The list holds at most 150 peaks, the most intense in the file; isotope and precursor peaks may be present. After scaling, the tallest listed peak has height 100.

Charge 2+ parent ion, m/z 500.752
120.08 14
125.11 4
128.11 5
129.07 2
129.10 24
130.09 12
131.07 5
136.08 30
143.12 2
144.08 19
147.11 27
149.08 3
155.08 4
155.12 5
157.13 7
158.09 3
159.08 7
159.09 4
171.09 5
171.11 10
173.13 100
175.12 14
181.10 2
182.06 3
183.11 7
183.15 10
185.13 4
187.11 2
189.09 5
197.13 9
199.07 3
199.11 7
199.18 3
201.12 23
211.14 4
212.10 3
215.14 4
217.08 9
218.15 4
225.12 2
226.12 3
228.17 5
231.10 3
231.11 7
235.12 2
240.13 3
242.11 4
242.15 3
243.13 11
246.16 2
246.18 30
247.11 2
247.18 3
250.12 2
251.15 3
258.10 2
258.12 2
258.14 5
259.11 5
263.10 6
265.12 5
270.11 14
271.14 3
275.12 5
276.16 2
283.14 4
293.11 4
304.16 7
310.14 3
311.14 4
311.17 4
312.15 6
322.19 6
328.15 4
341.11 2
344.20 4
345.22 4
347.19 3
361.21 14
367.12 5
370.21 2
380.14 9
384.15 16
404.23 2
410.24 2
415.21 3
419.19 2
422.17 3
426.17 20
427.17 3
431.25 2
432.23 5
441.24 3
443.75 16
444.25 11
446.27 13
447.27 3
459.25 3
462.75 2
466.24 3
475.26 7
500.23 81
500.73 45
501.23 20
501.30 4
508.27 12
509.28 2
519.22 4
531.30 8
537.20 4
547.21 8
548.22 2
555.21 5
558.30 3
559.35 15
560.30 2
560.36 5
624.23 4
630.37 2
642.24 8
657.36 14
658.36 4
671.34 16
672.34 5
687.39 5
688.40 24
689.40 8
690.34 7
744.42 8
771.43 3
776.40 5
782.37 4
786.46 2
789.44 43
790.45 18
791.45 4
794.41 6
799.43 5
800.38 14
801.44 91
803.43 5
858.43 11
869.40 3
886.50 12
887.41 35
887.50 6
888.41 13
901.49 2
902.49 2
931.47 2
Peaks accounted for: 173.13: a2, 887.41: y7, 246.18: y2, 136.08: imm. Y, 147.11: y1, 129.10: y1-H2O, 201.12: b2, 426.17: YFD internal, 671.34: y5, 800.38: y6, 361.21: y3, 120.08: imm. F, 888.41: y7+i, 508.27: y4, 130.09: y1-NH3, 380.14: SEY internal, 183.11: b2-H2O, 312.15: b3-H2O, 555.21: EYFD internal, 672.34: y5+i, 228.17: y2-H2O, 782.37: y6-H2O, 869.40: y7-H2O, 247.18: y2+i, 509.28: y4+i
Call: LSEYFDVK
Confidence: confident
Other possibilities: n/a
Cleavages seen: 7 of 7
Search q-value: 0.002
Precursor neutral mass: 999.489 Da
Probably co-isolated: LPTEITGLR (2+), giving 175.12: y1, 211.14: b2, 345.22: y3, 441.24: b4, 446.27: y4, 559.35: y5, 688.40: y6, 789.44: y7, 886.50: y8

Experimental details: The sample was taken from Marchantia polymorpha. Proteins were digested with trypsin. Spectra were recorded on Orbitrap Exploris 480 using HCD fragmentation.